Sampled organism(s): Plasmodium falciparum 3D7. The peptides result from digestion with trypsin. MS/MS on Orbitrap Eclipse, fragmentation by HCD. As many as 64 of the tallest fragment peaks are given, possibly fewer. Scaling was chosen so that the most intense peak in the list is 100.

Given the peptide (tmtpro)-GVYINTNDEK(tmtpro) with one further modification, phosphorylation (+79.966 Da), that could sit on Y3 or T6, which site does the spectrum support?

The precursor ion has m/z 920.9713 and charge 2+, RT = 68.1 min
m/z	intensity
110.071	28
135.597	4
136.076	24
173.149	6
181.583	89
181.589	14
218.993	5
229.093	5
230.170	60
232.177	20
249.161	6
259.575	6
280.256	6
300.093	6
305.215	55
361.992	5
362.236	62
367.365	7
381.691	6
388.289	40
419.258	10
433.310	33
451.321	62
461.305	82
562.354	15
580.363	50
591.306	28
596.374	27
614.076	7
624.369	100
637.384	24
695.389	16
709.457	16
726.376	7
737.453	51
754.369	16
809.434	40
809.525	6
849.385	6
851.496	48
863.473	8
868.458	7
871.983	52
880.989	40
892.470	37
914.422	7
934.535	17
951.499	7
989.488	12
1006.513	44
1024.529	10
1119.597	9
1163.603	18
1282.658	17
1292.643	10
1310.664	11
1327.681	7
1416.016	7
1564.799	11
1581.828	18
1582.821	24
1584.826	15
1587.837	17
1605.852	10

Site assignment: T6 ((tmtpro)-GVYINT(ph)NDEK(tmtpro)). The modification must be on T6, not on Y3, to fit b3 at 624.369, b4 at 737.453 and b5 at 851.496.

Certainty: secure
Annotated peaks:
136.076 imm. Y
305.215 whole tag
362.236 b1
433.310 a2
451.321 y1
461.305 b2
562.354 y2-H2O
580.363 y2
596.374 a3
624.369 b3
695.389 y3
709.457 a4
737.453 b4
809.434 y4
851.496 b5
871.983 precursor-H3PO4²⁺
892.470 y5-H3PO4
934.535 b6-H3PO4
1006.513 y6-H3PO4
1119.597 y7-H3PO4
1163.603 b8-H3PO4
1282.658 y8-H3PO4
1292.643 b9-H3PO4